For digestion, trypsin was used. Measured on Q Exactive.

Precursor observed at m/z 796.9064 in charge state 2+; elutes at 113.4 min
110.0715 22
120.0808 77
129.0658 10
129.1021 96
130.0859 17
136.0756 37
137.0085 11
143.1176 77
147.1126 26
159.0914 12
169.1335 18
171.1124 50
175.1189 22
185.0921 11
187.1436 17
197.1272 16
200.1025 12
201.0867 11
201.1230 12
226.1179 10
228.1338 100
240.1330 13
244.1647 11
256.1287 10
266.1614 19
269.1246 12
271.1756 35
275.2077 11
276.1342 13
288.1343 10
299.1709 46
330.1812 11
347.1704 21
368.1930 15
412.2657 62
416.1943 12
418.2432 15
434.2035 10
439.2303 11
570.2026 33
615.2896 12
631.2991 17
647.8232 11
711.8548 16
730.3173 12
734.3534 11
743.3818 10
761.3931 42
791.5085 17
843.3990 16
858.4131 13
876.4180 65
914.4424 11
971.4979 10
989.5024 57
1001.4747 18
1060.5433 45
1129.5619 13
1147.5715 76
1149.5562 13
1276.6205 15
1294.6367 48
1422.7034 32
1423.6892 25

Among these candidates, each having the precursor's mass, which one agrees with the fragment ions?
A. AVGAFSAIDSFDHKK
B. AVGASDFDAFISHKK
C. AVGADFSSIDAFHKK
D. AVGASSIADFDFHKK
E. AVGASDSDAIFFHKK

The answer is A. b and y ion matches: 15 for A, 11 for B, 11 for C, 11 for D and 11 for E.

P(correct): 0.99
Fragment assignments:
228.13  b3+
129.10  y1-H2O+
120.08  Imm-F
143.12  a2+
1147.57  y10+
876.42  y7+
412.27  y3+
989.50  y8+
171.11  b2+
1294.64  y11+
299.17  b4+
1060.54  y9+
761.39  y6+
271.18  a4+
1422.70  y13+
147.11  y1+
110.07  Imm-H
266.16  internal HK
130.09  y1-NH3+
711.85  y13++
1276.62  y11-H2O+
858.41  y7-H2O+
1129.56  y10-H2O+
276.13  internal GAF
275.21  y2+
647.82  y11++
743.38  y6-H2O+
971.50  y8-H2O+
129.07  internal GA